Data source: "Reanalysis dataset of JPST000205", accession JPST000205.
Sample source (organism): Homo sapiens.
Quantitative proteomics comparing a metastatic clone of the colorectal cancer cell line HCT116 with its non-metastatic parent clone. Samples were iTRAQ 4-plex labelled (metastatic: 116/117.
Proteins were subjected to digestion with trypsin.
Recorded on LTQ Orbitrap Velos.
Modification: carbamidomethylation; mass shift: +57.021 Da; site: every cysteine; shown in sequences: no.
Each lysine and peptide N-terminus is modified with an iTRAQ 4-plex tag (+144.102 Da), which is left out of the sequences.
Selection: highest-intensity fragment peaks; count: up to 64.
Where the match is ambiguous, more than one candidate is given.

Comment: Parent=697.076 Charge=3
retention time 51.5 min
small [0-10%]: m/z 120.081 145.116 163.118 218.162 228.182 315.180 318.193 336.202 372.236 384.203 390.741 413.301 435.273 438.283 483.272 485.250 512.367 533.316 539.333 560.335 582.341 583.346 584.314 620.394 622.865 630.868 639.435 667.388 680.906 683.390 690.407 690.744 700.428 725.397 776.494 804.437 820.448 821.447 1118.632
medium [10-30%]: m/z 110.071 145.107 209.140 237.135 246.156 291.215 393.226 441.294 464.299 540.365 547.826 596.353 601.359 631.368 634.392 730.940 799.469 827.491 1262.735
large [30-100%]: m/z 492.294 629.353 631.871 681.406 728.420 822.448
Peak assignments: 110.071 = H immonium, 120.081 = F immonium, 209.140 = int. VH-CO, 218.162 = a1, 237.135 = int. VH, 246.156 = b1, 291.215 = y1, 315.180 = b4^2+, 336.202 = int. VHV, 384.203 = int. FVH, 393.226 = b2, 435.273 = int. VHVV, 438.283 = y2, 441.294 = int. PAK, 464.299 = a3, 483.272 = int. FVHV, 492.294 = b3, 533.316 = y12^3+, 539.333 = y3, 540.365 = int. VPAK, 547.826 = y7^2+, 583.346 = y8^2+, 596.353 = y4, 601.359 = a4, 622.865 = y9-H2O^2+, 629.353 = b4, 631.871 = y9^2+, 634.392 = b9^2+, 667.388 = int. PAKPE, 681.406 = y10^2+, 700.428 = a5, 725.397 = y5, 728.420 = b5, 730.940 = y11^2+, 799.469 = y12^2+, 804.437 = y6-H2O, 822.448 = y6, 827.491 = b6, 1262.735 = y9
Peptide call: TFVHVVPAKPEGTFK
Probability correct: 99%
Competing matches: n/a
Modifications: only the fixed ones | Chemical formula: C91[13C]9H157N22[15N]3O23 | Calculated mass: 2088.2097 Da | Intensity explained: 84% | Cleavages seen: 14 of 14 | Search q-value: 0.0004 | Observed mass: 2088.206 Da